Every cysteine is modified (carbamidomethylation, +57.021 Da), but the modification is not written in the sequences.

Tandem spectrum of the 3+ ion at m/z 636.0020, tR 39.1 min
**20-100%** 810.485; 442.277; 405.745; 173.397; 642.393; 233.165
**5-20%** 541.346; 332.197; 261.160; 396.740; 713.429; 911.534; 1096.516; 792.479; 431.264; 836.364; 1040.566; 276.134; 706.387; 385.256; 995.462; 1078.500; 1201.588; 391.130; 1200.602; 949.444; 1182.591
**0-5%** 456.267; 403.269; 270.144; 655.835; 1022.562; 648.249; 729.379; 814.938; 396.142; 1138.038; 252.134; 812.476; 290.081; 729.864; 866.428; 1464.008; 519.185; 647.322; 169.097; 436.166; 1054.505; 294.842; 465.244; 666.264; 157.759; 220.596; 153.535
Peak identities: 810.485 y8; 442.277 y4; 405.745 y8++; 642.393 y6; 233.165 a2; 541.346 y5; 332.197 b3; 261.160 b2; 396.740 y8-H2O++; 713.429 y7; 911.534 y9; 1096.516 b9; 792.479 y8-H2O; 431.264 b4; 1040.566 y10; 276.134 internal FQ; 706.387 b6; 385.256 y3; 995.462 b8; 1078.500 b9-H2O; 391.130 internal CQ(deam)T; 1200.602 y11; 1182.591 y11-H2O; 456.267 y9++; 403.269 a4; 270.144 internal TPA; 655.835 y12-H2O++; 1022.562 y10-H2O; 252.134 internal TPA-H2O; 290.081 internal CQ(deam); 729.864 y13-NH3++; 866.428 b7; 519.185 internal QCQ(deam)T; 169.097 internal PA; 436.166 internal FQC
Sequence: FIAVFQCQ(deam)TPATVGPIR (99%)
Modifications: deamidation on Q8; Bond coverage: 12 of 16; Protein's organism: Ferrimicrobium acidiphilum; Residues the ladder does not order: F1-I2, F5-Q6, P15-R17

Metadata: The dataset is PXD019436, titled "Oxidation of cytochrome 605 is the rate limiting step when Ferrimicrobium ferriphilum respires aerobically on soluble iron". Origin (species): Ferrimicrobium acidiphilum DSM 19497. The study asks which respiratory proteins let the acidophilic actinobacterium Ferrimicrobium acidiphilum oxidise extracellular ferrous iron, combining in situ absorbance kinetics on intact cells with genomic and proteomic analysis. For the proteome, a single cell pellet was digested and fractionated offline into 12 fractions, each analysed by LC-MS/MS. The proteins underwent trypsin digestion. Note that the data were acquired on Orbitrap Fusion with HCD fragmentation.